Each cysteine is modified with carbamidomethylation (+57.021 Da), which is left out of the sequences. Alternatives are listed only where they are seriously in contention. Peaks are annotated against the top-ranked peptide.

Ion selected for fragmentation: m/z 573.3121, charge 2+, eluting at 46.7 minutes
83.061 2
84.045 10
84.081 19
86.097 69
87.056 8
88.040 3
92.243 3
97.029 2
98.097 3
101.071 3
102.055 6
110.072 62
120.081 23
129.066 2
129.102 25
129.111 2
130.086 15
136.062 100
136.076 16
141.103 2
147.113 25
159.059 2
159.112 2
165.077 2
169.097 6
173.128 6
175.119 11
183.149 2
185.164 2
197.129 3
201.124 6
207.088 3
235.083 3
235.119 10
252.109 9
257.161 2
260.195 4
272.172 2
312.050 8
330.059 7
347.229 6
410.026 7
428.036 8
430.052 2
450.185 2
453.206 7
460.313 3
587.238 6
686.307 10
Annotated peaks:
| m/z | ion |
|---|---|
| 84.081 | immonium K-NH3 |
| 86.097 | immonium L/I |
| 87.056 | immonium N |
| 110.072 | immonium H |
| 120.081 | immonium F |
| 129.102 | y1-H2O |
| 130.086 | y1-NH3 |
| 147.113 | y1 |
| 173.128 | internal IS-CO |
| 201.124 | internal IS |
| 235.083 | b2-NH3 |
| 252.109 | b2 |
| 260.195 | y2 |
| 347.229 | y3 |
| 460.313 | y4 |
| 587.238 | b5 |
| 686.307 | b6 |
Match: HNGMFVISIK - 99%
PTMs: none
Formula: C52H84N14O13S
Calculated mass: 1144.6063 Da
Measured neutral mass: 1144.610 Da
Residues the ladder does not order: H1-N2, G3-F5

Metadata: Organism: Klebsiella pneumoniae. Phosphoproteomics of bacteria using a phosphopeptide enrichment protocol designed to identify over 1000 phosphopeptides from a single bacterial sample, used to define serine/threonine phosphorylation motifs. For digestion, trypsin was used. MS/MS acquired on TripleTOF 5600.